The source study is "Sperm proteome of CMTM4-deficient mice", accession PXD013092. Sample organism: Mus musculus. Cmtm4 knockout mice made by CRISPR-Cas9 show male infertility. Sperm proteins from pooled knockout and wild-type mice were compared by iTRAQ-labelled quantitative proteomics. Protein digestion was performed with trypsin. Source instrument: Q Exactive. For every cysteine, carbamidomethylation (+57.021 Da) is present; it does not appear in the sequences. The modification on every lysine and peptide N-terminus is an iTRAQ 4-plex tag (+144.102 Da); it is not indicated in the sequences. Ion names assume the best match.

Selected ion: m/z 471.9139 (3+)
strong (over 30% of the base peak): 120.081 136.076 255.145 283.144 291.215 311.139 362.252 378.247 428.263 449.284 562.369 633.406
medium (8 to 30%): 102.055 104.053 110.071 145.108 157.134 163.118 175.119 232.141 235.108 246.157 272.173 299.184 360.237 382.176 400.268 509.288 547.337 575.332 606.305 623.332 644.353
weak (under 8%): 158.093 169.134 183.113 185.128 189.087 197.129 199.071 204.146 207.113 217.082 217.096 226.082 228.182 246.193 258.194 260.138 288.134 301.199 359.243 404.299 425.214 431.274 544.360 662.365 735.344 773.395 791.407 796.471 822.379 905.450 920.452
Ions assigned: 120.081 immonium F | 291.215 y(1) | 378.247 y(2) | 428.263 b(3) | 255.145 y(3)^2 | 145.108 intact tag | 232.141 b(1) | 509.288 y(3) | 575.332 b(4) | 644.353 b(5)-H2O | 400.268 a(3) | 623.332 y(4) | 102.055 immonium E | 606.305 y(4)-NH3 | 547.337 a(4) | 235.108 int FS | 360.237 y(2)-H2O | 104.053 immonium M | 207.113 int FS-CO | 197.129 int PV | 169.134 int PV-CO | 791.407 b(6) | 217.082 int SE | 199.071 int SE-H2O | 204.146 a(1) | 301.199 a(2) | 189.087 int SE-CO | 905.450 b(7) | 822.379 y(6)-NH3 | 217.096 int FS-H2O | 662.365 b(5) | 773.395 b(6)-H2O | 735.344 y(5)-NH3
Candidates, best first:
#1 SPVFSENMSK (99%)
PTMs: only the fixed ones
Calculated mass: 1412.7213 Da
Mass error: -1.0 ppm
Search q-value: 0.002
Source protein: Outer dynein arm-docking complex subunit 2 (Odad2, B2RY50)
Position in protein: 300-309